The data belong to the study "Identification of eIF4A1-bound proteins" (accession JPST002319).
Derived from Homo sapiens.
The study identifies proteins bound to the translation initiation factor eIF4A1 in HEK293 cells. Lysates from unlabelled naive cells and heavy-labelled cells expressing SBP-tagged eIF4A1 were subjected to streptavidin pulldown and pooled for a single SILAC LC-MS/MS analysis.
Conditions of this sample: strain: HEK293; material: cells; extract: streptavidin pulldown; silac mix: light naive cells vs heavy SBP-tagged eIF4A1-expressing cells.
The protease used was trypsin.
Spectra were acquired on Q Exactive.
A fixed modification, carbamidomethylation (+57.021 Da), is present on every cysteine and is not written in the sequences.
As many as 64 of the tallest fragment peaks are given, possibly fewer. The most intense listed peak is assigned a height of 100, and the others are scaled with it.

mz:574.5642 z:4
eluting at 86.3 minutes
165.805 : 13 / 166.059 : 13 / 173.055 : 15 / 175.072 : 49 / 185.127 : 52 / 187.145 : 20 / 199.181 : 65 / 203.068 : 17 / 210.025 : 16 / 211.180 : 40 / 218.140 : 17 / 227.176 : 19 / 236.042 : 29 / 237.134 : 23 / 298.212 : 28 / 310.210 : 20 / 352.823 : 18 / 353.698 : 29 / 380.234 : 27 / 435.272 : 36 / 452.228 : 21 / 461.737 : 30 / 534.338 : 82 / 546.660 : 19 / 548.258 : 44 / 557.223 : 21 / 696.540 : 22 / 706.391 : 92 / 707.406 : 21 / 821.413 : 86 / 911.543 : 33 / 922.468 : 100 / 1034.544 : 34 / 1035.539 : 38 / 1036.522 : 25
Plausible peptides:
#1 DSSQVHPLAVLLLTDGDVHIR[+10.0083] (confident)
Molecular formula: C94[13C]6H165N25[15N]4O32 | Monoisotopic mass: 2294.2258 Da | Matched intensity: 70% | Backbone bonds with an ion: 10 of 20 | Protein: ATP-dependent RNA helicase DHX30 (DHX30, Q7L2E3) | Residues: 1090-1110 | Protein's organism: Homo sapiens | Residues whose order the peaks leave open: D1-S2, S3-V10, G16-D17
Interpreted peaks:
- y1, 185.13
- y2, 298.21
- y3, 435.27
- y3++, 218.14
- y4, 534.34
- y6, 706.39
- y6++, 353.70
- y7, 821.41
- y8, 922.47
- y8++, 461.74
- y9, 1035.54
- b2, 203.07
- b10, 1034.54
- y13-H2O++, 707.41
- a2, 175.07
- internal DG, 173.06
- internal LL-CO, 199.18
- internal LL, 227.18
- internal VH, 237.13
- internal SQVH, 452.23